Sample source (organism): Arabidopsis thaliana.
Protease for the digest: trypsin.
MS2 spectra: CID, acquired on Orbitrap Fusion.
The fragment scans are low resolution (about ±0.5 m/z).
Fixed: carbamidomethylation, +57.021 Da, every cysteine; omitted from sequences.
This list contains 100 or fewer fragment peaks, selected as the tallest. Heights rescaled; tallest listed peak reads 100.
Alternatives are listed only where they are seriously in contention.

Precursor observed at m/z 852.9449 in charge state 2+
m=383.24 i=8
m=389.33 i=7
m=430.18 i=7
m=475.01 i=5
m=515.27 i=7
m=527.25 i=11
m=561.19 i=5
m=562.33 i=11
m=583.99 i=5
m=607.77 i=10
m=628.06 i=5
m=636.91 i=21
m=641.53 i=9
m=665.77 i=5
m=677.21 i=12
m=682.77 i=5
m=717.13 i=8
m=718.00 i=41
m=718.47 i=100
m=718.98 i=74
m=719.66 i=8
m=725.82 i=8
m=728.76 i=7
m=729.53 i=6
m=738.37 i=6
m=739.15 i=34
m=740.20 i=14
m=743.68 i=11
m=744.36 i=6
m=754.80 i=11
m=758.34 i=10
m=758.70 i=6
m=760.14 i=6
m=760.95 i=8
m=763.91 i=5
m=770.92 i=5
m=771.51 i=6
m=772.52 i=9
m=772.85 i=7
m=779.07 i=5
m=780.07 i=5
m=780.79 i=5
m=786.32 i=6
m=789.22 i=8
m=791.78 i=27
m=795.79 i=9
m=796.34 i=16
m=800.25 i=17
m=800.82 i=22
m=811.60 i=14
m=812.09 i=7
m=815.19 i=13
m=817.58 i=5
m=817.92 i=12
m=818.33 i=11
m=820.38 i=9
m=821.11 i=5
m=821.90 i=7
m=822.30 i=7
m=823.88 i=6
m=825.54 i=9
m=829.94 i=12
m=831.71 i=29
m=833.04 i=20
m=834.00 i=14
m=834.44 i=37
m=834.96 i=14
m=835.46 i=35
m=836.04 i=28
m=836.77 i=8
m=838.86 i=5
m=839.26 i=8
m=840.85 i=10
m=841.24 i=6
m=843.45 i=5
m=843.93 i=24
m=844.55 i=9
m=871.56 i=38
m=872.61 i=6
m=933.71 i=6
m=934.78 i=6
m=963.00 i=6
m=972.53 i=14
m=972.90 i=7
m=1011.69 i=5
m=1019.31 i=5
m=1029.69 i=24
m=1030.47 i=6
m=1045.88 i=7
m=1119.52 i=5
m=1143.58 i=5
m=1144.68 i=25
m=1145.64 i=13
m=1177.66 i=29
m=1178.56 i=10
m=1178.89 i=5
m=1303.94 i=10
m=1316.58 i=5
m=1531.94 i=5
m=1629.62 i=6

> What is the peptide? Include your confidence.
FAVDKDGTPVLCLNR [confident, 99%]

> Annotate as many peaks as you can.
562.33,y4
871.56,y7
972.53,y8
1029.69,y9
1144.68,y10
636.91,y11^2+
834.44,b8
1143.58,b11
1011.69,y9-H2O
843.93,precursor-H2O^2+
872.61,y7 isotope
1145.64,y10 isotope

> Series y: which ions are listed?
y4, y7, y8, y9, y10 and y11.

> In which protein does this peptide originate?
Glutamyl-tRNA reductase-binding protein, chloroplastic (GLUTRBP, Q9LU39), residues 93 to 107; the same sequence is also encoded elsewhere (other genes: 2).